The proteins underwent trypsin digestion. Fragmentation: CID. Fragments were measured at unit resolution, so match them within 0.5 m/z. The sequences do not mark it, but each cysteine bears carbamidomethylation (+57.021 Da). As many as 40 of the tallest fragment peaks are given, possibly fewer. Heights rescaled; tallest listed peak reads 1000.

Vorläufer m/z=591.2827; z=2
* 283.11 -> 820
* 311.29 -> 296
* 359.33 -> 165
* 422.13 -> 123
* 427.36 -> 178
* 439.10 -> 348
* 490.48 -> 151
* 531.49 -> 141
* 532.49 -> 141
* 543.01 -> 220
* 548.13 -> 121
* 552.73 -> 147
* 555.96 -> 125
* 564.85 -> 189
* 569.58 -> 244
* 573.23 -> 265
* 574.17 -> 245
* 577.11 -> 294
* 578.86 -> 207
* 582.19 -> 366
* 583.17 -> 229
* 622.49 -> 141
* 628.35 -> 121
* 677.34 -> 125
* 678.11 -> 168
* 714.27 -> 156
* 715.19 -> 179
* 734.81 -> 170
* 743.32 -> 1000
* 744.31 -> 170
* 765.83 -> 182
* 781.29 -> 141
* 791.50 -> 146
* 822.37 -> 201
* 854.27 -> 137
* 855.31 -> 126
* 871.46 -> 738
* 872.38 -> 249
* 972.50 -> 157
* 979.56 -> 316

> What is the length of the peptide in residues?
9 residues.

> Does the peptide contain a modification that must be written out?
Yes - a heavy SILAC label on K9.

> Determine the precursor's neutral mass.
1180.551 Da [(m/z − 1.00728) × 2].

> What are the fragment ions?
{"743.32": "y6", "871.46": "y7 +Q", "311.29": "b2 +YF", "439.10": "b3 +Q", "714.27": "b5 +FQ", "972.50": "b7 +EE", "422.13": "b3-NH3", "283.11": "a2", "582.19": "parent-H2O++", "744.31": "y6 isotope", "872.38": "y7 isotope"}

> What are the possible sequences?
YFQFQEEGK[Label:13C(6)]
Probability correct: 0.95
Close rivals: nothing close

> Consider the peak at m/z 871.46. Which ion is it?
m/z 871.46: y7, the last 7 residues (QFQEEGK), charge 1+.

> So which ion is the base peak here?
That peak, m/z 743.32, is y6: the last 6 residues (FQEEGK), charge 1+.

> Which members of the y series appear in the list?
y6 and y7.